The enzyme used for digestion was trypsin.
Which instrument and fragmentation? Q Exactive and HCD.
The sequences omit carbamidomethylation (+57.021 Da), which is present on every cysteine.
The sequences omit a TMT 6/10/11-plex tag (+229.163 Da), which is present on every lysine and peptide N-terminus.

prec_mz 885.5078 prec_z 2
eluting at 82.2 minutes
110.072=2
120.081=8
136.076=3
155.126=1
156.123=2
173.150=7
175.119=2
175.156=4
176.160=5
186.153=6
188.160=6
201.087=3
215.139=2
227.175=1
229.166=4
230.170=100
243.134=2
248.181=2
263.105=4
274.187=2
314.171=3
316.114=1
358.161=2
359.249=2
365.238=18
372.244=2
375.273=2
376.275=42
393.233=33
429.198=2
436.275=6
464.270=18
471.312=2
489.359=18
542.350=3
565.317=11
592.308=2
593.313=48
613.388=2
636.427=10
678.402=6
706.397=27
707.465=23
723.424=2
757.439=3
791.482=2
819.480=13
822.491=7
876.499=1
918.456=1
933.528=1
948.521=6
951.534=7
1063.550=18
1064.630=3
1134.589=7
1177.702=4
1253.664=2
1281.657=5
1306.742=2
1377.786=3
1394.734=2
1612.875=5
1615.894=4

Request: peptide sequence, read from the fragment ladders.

The precursor is at m/z 885.5078, its charge is 2+, and its neutral mass is 1769.001 Da.

y series, C-terminal residue first, counted from water plus a proton (19.018):
y1 376.275: +357.257 = K(+229.16)
y2 489.359: +113.084 = L/I
y3 636.427: +147.068 = F
y4 707.465: +71.038 = A
y5 822.491: +115.026 = D
y6 951.534: +129.043 = E
y8 1177.702: +226.168 = perhaps L/I + L/I
y9 1306.742: +129.040 = E
y10 1377.786: +71.044 = A
From the end of the y ladder to the whole peptide (MH+): 392.22 = Y with the terminal +229.16

b ladder, starting at 1.007 for a proton, read from the N-terminus:
b1 393.233: +392.226 = Y with the terminal +229.16
b2 464.270: +71.037 = A
b3 593.313: +129.043 = E
b4 706.397: +113.084 = L/I
b5 819.480: +113.083 = L/I
b6 948.521: +129.041 = E
b7 1063.550: +115.029 = D
b8 1134.589: +71.039 = A
b9 1281.657: +147.068 = F
b10 1394.734: +113.077 = L/I
From the final b ion to the whole peptide (MH+ minus water): 357.26 = K(+229.16)

The matched peptide is YAELLEDAFLK, calculated mass 1769.002 Da. Caveat: nothing in these steps tells L from I.

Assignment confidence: firm, 99%
Assignments:
F immonium 120.081
Y immonium 136.076
int(AE) 201.087
int(EL-CO) 215.139
int(LL) 227.175
whole tag 230.170
int(EL) 243.134
int(AEL) 314.171
int(EDA) 316.114
int(LED) 358.161
y1-NH3 359.249
a1 365.238
y1 376.275
b1 393.233
int(LEDA) 429.198
a2 436.275
b2 464.270
y2 489.359
a3 565.317
b3 593.313
y3 636.427
a4 678.402
b4 706.397
y4 707.465
a5 791.482
b5 819.480
y5 822.491
p-H2O 2+ 876.499
y6-H2O 933.528
b6 948.521
y6 951.534
b7 1063.550
b8 1134.589
y8 1177.702
a9 1253.664
b9 1281.657
y9 1306.742
y10 1377.786
b10 1394.734